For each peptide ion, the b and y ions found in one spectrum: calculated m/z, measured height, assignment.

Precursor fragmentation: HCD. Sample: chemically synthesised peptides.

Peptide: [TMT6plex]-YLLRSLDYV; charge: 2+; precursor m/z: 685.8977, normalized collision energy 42
118.09 3 y1
281.15 10 y2
388.26 22 b4++
393.23 32 b1
431.77 8 b5++
488.31 6 b6++
506.32 46 b2
545.83 100 b7++
619.40 29 b3
627.36 3 b8++
752.39 2 y6
865.48 4 y7
978.56 8 y8
1090.65 4 b7

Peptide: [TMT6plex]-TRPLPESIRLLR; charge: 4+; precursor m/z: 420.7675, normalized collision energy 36
175.12 37 y1
244.16 26 b2++
288.20 11 y2
292.69 4 b3++
328.54 5 y8+++
331.22 9 b1
335.74 6 y5++
349.23 21 b4++
379.26 33 y6++
397.76 3 b5++
401.29 22 y3
427.26 29 b9+++
443.78 10 y7++
450.62 3 y11+++
462.28 36 b6++
464.96 4 b10+++
487.32 5 b2
492.30 100 y8++
502.65 7 b11+++
505.80 32 b7++
548.85 13 y9++
562.34 6 b8++
597.37 24 y10++
697.46 4 b4
983.60 5 y8
1010.58 2 b7

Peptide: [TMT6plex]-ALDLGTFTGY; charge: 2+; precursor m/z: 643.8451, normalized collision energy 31
182.08 30 y1
239.10 20 y2
340.15 13 y3
414.29 5 b2
529.32 36 b3
642.40 22 b4
699.42 47 b5
800.47 100 b6
947.54 32 b7
1048.59 10 b8
1105.61 10 b9

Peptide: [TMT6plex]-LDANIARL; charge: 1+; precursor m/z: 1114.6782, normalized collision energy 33
343.25 5 b1
359.24 4 y3
458.28 14 b2
472.32 3 y4
529.32 6 b3
586.37 3 y5
643.36 23 b4
657.40 100 y6
756.45 18 b5
772.43 7 y7
827.48 11 b6
983.58 15 b7

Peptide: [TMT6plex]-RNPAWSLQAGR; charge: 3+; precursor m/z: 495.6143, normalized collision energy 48
175.12 100 y1
193.64 94 b1++
216.12 3 y4++
232.14 26 y2
250.66 56 b2++
299.19 47 b3++
303.18 47 y3
334.71 38 b4++
386.27 32 b1
427.75 32 b5++
431.24 56 y4
471.26 68 b6++
500.31 18 b2
527.80 15 b7++
544.32 47 y5
591.83 12 b8++
597.37 12 b3
631.35 97 y6
668.40 21 b4
817.43 35 y7
854.48 6 b5
888.47 15 y8
941.52 12 b6
985.52 15 y9

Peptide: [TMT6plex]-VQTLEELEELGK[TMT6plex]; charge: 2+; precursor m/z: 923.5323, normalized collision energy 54
329.24 100 b1
376.28 13 y1
433.30 19 y2
457.30 82 b2
546.38 8 y3
558.34 40 b3
671.43 14 b4
675.42 3 y4
800.47 20 b5
804.47 1 y5
917.55 1 y6
929.51 11 b6
1042.60 2 b7
1171.64 2 b8

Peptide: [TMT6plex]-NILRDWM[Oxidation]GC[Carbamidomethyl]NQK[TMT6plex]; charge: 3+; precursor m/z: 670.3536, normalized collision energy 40
344.21 62 b1
363.74 23 b4++
376.28 100 y1
421.26 92 b5++
457.30 77 b2
504.33 38 y2
514.30 15 b6++
570.38 54 b3
618.38 54 y3
778.41 23 y4
835.43 62 y5
841.51 31 b5
1633.78 23 b11

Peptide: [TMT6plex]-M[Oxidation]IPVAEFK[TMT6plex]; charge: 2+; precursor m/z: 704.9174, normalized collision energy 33
376.28 12 y1
377.21 33 b1
460.28 4 y6++
490.29 25 b2
516.82 2 y7++
523.34 20 y2
652.39 9 y3
686.41 4 b4
723.42 17 y4
757.45 4 b5
822.49 14 y5
886.49 4 b6
919.55 100 y6
1032.63 15 y7

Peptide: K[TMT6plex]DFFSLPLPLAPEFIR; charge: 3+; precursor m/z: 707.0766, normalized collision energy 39
175.12 18 y1
331.19 6 y5++
366.71 2 y6++
384.22 2 b4++
427.73 11 b5++
435.27 14 y3
471.77 23 y8++
473.29 49 b2
484.28 1 b6++
532.80 2 b7++
564.31 2 y4
620.36 48 b3
661.37 53 y5
732.40 38 y6
767.43 16 b4
845.49 16 y7
854.46 39 b5
942.54 100 y8
967.55 24 b6
1055.62 8 y9
1064.60 1 b7
1152.68 59 y10
1177.68 3 b8

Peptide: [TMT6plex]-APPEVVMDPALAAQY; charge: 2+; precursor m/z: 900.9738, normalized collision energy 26
182.08 2 y1
301.21 14 b1
310.14 41 y2
381.18 15 y3
398.26 1 b2
452.21 9 y4
565.30 6 y5
624.36 7 b4
723.42 26 b5
733.39 13 y7
822.49 33 b6
848.41 2 y8
953.53 35 b7
1068.56 100 b8
1165.61 2 b9
1236.65 21 b10
1349.73 18 b11
1420.77 18 b12
1491.81 14 b13

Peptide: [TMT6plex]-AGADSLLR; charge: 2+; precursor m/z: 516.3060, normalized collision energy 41
175.12 100 y1
288.20 10 y2
301.21 12 b1
358.23 9 b2
429.27 13 b3
488.32 86 y4
544.29 94 b4
631.32 92 b5
674.38 4 y6
731.40 17 y7
744.41 36 b6